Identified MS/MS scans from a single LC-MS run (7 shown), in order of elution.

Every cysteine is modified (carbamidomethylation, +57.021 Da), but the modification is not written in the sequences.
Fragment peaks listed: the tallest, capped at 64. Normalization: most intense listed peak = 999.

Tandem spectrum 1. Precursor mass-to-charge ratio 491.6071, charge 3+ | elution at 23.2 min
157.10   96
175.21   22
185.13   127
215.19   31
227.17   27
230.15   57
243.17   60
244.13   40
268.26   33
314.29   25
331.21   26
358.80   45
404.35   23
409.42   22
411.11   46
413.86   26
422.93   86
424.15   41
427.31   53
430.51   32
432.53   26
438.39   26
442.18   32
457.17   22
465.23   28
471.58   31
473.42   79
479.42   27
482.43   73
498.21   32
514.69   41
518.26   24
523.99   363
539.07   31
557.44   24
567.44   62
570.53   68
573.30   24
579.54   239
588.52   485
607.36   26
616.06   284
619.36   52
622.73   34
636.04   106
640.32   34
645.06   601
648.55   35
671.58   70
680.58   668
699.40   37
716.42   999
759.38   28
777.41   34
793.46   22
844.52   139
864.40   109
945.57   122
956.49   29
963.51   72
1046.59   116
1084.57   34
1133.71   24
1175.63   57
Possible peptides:
- IAIETTKPTNTQR, 0.99
Fragment assignments:
175.21,y1+
404.35,y3+
518.26,y4+
619.36,y5+
716.42,y6+
358.80,y6++
844.52,y7+
422.93,y7++
945.57,y8+
473.42,y8++
1046.59,y9+
523.99,y9++
1175.63,y10+
588.52,y10++
645.06,y11++
680.58,y12++
185.13,b2+
427.31,b4+
699.40,y6-NH3+
579.54,y10-H2O++
636.04,y11-H2O++
157.10,y1-H2O+ or a2+

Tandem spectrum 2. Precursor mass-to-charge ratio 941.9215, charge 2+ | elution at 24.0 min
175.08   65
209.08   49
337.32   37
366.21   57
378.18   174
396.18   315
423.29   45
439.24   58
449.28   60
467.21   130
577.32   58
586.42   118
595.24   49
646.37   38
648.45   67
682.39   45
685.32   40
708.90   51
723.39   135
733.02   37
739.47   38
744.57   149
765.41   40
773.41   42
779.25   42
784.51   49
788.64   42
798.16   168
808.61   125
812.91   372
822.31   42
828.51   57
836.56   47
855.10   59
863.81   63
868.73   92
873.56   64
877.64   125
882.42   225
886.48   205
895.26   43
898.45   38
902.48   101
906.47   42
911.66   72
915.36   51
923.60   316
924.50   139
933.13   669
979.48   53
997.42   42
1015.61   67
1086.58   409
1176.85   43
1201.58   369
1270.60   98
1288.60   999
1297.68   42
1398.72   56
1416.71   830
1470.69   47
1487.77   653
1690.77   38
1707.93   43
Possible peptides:
- EEHAKSDAEYHYFTR, 0.99
Fragment assignments:
175.08,y1+
423.29,y3+
586.42,y4+
723.39,y5+
886.48,y6+
1015.61,y7+
1086.58,y8+
1201.58,y9+
1288.60,y10+
1416.71,y11+
708.90,y11++
1487.77,y12+
744.57,y12++
812.91,y13++
877.64,y14++
396.18,b3+
467.21,b4+
595.24,b5+
682.39,b6+
1297.68,b11+
1270.60,y10-H2O+
1398.72,y11-H2O+
1470.69,y12-NH3+
868.73,y14-H2O++
378.18,b3-H2O+
449.28,b4-H2O+
577.32,b5-H2O+
779.25,b7-H2O+
979.48,b9-H2O+
1690.77,b14-H2O+
439.24,a4+
933.13,p-H2O++

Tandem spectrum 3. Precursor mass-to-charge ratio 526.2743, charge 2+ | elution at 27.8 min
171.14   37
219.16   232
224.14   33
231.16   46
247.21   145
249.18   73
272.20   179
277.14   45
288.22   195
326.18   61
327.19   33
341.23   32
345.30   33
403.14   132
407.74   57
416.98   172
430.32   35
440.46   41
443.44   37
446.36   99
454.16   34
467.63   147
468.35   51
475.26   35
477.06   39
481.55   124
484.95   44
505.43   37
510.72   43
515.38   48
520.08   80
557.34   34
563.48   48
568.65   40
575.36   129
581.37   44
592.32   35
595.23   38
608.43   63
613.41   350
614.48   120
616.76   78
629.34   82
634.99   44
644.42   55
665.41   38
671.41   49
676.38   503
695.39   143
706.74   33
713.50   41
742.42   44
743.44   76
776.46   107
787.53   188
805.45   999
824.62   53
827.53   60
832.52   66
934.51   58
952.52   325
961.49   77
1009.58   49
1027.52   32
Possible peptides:
- VFETETLGR, 0.99
Fragment assignments:
345.30,y3+
446.36,y4+
575.36,y5+
288.22,y5++
676.38,y6+
805.45,y7+
403.14,y7++
952.52,y8+
247.21,b2+
557.34,y5-H2O+
787.53,y7-H2O+
934.51,y8-H2O+
219.16,a2+

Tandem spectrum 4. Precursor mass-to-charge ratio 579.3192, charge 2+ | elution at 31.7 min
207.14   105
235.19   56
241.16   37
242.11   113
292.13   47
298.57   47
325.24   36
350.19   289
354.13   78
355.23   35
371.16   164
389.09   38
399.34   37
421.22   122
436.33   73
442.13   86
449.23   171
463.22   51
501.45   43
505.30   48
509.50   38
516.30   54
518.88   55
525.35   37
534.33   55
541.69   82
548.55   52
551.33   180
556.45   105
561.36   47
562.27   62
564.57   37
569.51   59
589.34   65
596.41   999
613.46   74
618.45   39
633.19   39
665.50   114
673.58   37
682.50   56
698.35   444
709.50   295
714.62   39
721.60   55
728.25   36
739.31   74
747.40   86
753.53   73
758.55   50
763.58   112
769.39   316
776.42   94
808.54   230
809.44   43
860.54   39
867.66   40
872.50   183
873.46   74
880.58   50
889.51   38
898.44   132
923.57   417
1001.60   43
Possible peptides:
- AYDVIPQVPR, 0.99
Fragment assignments:
371.16,y3+
596.41,y5+
709.50,y6+
808.54,y7+
923.57,y8+
235.19,b2+
350.19,b3+
449.23,b4+
562.27,b5+
769.39,b7-H2O+
207.14,a2+
421.22,a4+
534.33,a5+
809.44,y7+ iso1

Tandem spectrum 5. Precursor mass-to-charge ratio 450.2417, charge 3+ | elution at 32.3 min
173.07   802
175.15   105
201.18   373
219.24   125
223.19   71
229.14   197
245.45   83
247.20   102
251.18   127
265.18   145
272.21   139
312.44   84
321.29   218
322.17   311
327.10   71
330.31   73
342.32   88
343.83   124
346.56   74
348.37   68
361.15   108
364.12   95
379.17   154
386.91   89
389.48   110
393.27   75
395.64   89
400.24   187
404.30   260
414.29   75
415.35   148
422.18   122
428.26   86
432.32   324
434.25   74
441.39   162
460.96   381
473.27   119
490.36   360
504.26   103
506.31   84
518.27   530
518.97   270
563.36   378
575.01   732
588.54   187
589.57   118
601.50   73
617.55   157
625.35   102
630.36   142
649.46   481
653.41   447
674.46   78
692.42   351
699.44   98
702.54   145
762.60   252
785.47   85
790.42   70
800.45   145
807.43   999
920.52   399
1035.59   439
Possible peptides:
- SLLDIDEYKPR, 0.99
Fragment assignments:
175.15,y1+
272.21,y2+
400.24,y3+
563.36,y4+
692.42,y5+
807.43,y6+
404.30,y6++
920.52,y7+
460.96,y7++
1035.59,y8+
518.27,y8++
575.01,y9++
201.18,b2+
674.46,y5-H2O+
790.42,y6-NH3+
173.07,a2+

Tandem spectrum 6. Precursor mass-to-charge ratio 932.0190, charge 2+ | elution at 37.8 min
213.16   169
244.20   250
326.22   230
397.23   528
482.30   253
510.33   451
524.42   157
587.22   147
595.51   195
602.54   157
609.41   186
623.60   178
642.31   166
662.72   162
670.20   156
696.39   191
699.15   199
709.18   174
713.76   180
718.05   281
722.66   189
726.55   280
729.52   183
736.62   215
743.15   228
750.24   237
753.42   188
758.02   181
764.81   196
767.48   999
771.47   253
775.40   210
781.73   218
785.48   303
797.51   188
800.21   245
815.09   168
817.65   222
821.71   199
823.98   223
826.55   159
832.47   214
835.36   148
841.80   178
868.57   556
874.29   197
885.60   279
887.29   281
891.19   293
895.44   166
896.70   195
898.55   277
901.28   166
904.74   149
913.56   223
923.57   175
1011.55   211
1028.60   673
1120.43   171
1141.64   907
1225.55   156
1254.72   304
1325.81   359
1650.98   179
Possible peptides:
- LVPDLAIICTPPETVPK, 0.99
Fragment assignments:
244.20,y2+
767.48,y7+
868.57,y8+
1028.60,y9+
1141.64,y10+
1254.72,y11+
1325.81,y12+
1650.98,y15+
213.16,b2+
609.41,b6+
326.22,y3-NH3+
1011.55,y9-NH3+
397.23,a4+
510.33,a5+

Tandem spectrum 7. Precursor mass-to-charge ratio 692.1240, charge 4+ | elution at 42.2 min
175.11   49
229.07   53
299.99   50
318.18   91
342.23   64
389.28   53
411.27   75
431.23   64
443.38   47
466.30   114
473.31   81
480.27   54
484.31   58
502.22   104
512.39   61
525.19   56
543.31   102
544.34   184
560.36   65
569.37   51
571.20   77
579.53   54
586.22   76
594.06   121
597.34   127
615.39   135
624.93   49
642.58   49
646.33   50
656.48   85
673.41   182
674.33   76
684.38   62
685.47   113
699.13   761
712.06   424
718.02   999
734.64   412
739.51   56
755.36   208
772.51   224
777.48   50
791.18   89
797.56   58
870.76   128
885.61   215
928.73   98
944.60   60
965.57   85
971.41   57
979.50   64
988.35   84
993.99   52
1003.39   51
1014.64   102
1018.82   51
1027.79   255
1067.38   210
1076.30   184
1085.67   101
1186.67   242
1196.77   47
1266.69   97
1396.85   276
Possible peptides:
- TTDILAPPTDCLAPITAELVEAGLRK, 0.99
Fragment assignments:
473.31,y4+
673.41,y6+
772.51,y7+
885.61,y8+
443.38,y8++
1014.64,y9+
1085.67,y10+
543.31,y10++
1186.67,y11+
594.06,y11++
1396.85,y13+
699.13,y13++
466.30,y13+++
734.64,y14++
791.18,y15++
928.73,y17++
1027.79,y19++
1076.30,y20++
718.02,y20+++
318.18,b3+
431.23,b4+
615.39,b6+
656.48,y6-NH3+
597.34,b6-H2O+
175.11,a2+
544.34,y5+ or b5+
685.47,b13++ or y19+++
674.33,y6+ iso1

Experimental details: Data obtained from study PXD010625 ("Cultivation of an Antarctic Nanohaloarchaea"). Protease used: trypsin. The mass spectrometer used for acquisition was Orbitrap Fusion Lumos. The fragment scans are low resolution (about ±0.5 m/z).